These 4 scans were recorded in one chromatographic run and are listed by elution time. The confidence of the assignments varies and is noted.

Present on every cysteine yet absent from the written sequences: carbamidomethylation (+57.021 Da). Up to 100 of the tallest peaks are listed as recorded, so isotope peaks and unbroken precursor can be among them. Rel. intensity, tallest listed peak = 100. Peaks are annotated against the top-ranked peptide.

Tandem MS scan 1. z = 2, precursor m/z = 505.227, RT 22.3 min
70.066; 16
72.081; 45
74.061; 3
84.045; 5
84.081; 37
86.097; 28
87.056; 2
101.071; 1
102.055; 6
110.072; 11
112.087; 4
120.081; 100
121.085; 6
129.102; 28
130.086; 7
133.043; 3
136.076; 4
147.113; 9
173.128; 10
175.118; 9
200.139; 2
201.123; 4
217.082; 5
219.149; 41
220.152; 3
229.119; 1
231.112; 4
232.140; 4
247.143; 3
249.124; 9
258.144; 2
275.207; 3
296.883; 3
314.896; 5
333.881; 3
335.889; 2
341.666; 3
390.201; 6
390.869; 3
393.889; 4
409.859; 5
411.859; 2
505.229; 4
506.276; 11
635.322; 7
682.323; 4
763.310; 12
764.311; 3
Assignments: -
Candidate peptides: not identified
Precursor neutral mass: 1008.439 Da

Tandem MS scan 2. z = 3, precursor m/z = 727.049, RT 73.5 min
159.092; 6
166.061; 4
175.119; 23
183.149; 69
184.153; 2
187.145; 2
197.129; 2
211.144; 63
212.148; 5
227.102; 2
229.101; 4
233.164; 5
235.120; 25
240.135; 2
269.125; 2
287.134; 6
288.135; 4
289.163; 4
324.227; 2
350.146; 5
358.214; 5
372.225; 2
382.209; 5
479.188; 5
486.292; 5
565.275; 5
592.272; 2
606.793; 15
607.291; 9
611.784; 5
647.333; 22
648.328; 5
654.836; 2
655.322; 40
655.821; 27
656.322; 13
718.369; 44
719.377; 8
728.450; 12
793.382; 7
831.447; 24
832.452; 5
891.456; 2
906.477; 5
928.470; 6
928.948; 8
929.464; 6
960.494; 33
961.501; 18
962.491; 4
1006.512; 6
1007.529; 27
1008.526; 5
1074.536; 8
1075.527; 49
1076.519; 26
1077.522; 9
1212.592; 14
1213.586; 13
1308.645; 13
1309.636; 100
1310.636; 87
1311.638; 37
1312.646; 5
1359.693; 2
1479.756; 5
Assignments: y1 +R at 175.119; y5 at 647.333; y6 +A at 718.369; y7 +I at 831.447; y8 +E at 960.494; y9 +N at 1074.536; y11 +PH at 1308.645; y11(2+) at 654.836; b2 +IP at 211.144; b3 +L at 324.227; a2 at 183.149; int(PH) at 235.120; int(SAAG) at 287.134; int(PLF) at 358.214; a2 13C at 184.153; b2 13C at 212.148; y6 13C at 719.377; y7 13C at 832.452; y8 13C at 961.501
Candidate peptides:
  IPLFSAAGLPHNEIAAQICR as its M+1 isotope | 0.90
Modified residues: only the fixed ones
Precursor neutral mass: 2178.125 Da (M+1 peak)
Residues the ladder does not order: I1-P2, F4-L9, P10-H11, A16-C19

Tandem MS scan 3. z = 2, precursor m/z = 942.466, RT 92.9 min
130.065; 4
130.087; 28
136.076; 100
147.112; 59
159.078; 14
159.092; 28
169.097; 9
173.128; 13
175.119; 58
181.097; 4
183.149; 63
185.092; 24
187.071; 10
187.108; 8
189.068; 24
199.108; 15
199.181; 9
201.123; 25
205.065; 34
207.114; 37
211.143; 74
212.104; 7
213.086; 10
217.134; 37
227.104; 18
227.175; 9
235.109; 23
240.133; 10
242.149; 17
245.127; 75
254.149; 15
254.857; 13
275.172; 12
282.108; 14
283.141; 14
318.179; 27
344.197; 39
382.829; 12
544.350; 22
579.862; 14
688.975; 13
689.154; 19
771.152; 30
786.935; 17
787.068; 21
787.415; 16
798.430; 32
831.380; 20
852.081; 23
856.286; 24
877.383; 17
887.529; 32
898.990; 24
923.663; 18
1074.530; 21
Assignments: -
Candidate peptides: not identified
Precursor neutral mass: 1882.917 Da

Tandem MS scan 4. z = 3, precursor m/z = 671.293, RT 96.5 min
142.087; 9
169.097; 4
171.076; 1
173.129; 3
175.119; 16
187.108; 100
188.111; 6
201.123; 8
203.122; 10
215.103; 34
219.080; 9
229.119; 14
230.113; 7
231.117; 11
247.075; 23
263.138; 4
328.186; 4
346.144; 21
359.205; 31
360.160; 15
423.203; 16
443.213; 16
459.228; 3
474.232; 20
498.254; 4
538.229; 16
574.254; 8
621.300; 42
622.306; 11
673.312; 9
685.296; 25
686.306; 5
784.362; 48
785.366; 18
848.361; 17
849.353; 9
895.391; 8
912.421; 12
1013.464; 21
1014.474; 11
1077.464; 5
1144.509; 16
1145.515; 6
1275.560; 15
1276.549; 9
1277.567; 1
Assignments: y1 +R at 175.119; y3 +TM[+15.9949] at 423.203; y4 +D at 538.229; y5 +F at 685.296; y6 +Y at 848.361; y8 +TQ at 1077.464; b2 +DV at 215.103; b3 +L at 328.186; b4 +D at 443.213; b5 +M at 574.254; y3-64 at 359.205; y4-64 at 474.232; y5-64 at 621.300; y6-64 at 784.362; y7-64 at 912.421; y8-64 at 1013.464; y9-64 at 1144.509; a2 at 187.108; int(LD-28) at 201.123; int(MV-28) at 203.122; int(DM-28) at 219.080; int(LD) at 229.119; int(TQ) at 230.113; int(MV) at 231.117; int(DM) at 247.075; int(DMV) at 346.144; int(LDM) at 360.160; int(VLDM) at 459.228; a2 13C at 188.111; y5-64 13C at 622.306; y6-64 13C at 785.366; y8-64 13C at 1014.474; y9-64 13C at 1145.515
Candidate peptides:
  DVLDMVMMTQYFDTM[+15.9949]R | 0.99
Modified residues: oxidation on M15
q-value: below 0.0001
Source protein: Hypersensitive-induced response protein 3 (HIR3, Q9SRH6)
Position in protein: 232-247
Precursor neutral mass: 2010.857 Da
Residues the ladder does not order: D1-V2, V6-M8, T9-Q10, T14-M15

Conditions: Source organism: Arabidopsis thaliana. Experimental condition: strain: Col-0; material: roots; treatment: naphthyl acetic acid; dose: 5 µM; time: 3 days after treatment (17 days growth); medium: 0.3x Murashige and Skoog, 1% sucrose, liquid; extract: anti-GFP co-immunoprecipitation of crosslinked microsomes. Protease: trypsin. Instrument of acquisition: Q Exactive.